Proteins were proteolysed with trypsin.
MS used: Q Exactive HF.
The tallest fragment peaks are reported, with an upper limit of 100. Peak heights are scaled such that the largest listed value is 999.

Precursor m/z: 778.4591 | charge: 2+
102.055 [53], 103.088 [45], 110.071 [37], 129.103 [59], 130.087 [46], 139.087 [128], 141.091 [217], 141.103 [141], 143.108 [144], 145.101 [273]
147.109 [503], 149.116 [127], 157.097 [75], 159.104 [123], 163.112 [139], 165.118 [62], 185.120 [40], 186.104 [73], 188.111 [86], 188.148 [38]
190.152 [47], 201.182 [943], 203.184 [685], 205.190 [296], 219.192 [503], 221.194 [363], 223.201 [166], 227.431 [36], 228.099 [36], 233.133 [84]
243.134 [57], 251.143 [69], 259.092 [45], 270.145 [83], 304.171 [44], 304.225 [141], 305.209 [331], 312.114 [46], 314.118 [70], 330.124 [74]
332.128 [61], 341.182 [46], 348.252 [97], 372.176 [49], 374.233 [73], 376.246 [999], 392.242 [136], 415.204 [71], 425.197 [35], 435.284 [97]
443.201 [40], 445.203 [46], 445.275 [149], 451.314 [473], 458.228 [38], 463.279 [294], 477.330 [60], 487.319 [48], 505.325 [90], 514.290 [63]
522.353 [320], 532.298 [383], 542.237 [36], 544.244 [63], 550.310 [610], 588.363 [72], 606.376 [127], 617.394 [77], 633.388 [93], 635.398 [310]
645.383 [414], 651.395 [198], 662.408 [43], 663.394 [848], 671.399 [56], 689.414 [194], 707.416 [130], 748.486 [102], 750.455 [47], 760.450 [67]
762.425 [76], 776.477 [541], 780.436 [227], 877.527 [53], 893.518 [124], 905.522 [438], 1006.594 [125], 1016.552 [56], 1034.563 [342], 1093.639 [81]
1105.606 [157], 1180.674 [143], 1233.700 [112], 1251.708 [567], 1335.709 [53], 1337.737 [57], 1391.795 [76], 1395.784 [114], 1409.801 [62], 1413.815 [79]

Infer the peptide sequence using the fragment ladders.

From precursor m/z 778.4591 and charge 2+, the neutral mass comes to 1554.904 Da.

Start at 19.018 (water plus a proton) and follow the y series from the C-terminus:
y1 451.314: +432.296 = K(+304.21)
y2 522.353: +71.039 = A
y3 651.395: +129.042 = E
y4 780.436: +129.041 = E
y5 893.518: +113.082 = L/I
y6 1006.594: +113.076 = L/I
y7 1093.639: +87.045 = S
y8 1180.674: +87.035 = S
The whole peptide (MH+) lies 375.24 above the last y ion, matching A with the terminal +304.21

b ions read from the N-terminal end; the starting point is a proton (1.007):
b1 376.246: +375.239 = A with the terminal +304.21
b2 463.279: +87.033 = S
b3 550.310: +87.031 = S
b4 663.394: +113.084 = L/I
b5 776.477: +113.083 = L/I
b6 905.522: +129.045 = E
b7 1034.563: +129.041 = E
b8 1105.606: +71.043 = A
The last b ion falls 432.29 short of MH+ minus water, which corresponds to K(+304.21)

Match = (itraq8)-ASSLIEEAK(itraq8), mass (calc.) = 1554.908 Da. The steps do not tell L from I, so the letters chosen there are not shown by the ladders.

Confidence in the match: almost certain
Marked peaks:
  376.25 b1
  663.39 b4
  550.31 b3
  776.48 b5
  451.31 y1
  905.52 b6
  645.38 b4-H2O
  532.30 b3-H2O
  1034.56 b7
  305.21 whole tag
  522.35 y2
  635.40 a4
  463.28 b2
  780.44 y4
  651.40 y3
  1105.61 b8
  445.28 b2-H2O
  1180.67 y8
  1006.59 y6
  893.52 y5
  748.49 a5
  435.28 a2
  348.25 a1
  633.39 y3-H2O
  505.33 y2-NH3
  1093.64 y7
  762.43 y4-H2O
  243.13 int(IE)
  1016.55 b7-H2O
  102.06 imm. E
  877.53 a6
  372.18 int(IEE)
  259.09 int(EE)